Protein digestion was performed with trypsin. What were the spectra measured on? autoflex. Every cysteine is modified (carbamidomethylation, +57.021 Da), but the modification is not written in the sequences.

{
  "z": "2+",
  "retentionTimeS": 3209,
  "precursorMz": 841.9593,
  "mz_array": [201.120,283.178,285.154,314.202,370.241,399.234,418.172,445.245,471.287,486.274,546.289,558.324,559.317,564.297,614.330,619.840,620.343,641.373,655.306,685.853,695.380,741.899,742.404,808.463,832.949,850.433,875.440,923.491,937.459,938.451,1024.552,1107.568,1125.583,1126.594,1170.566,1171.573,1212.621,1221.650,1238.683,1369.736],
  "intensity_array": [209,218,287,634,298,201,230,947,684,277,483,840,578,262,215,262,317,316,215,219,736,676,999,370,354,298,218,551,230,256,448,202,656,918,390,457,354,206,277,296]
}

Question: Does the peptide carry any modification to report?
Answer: No.

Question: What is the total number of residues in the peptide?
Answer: The peptide has 15 residues.

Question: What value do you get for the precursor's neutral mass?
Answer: 1681.904 Da, obtained as 2 × (m/z − 1.00728).

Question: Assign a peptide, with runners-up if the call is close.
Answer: SIIMLTTDLHSPQVK
Confidence in the match: high, 99%
Other candidates: none

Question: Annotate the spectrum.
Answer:
b2: 201.12
b3: 314.20
b4: 445.25
y4: 471.29
b5: 558.32
y11(2+): 619.84
y11(2+) isotope: 620.34
b6-H2O: 641.37
y6: 695.38
y13(2+): 741.90
b7-H2O: 742.40
y7: 808.46
prec-H2O(2+): 832.95
b8: 875.44
y8: 923.49
y9: 1024.55
b10-H2O: 1107.57
b10: 1125.58
b10 isotope: 1126.59
b11: 1212.62
y11-NH3: 1221.65
y11: 1238.68
y12: 1369.74

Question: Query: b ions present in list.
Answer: b2, b3, b4, b5, b8, b10 and b11.

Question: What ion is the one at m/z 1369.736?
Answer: For m/z 1369.736, the assignment is y12: the last 12 residues (MLTTDLHSPQVK), charge 1+.

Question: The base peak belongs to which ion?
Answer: At m/z 742.404: b7-H2O, corresponding to the first 7 residues (SIIMLTT), charge 1+ after loss of water.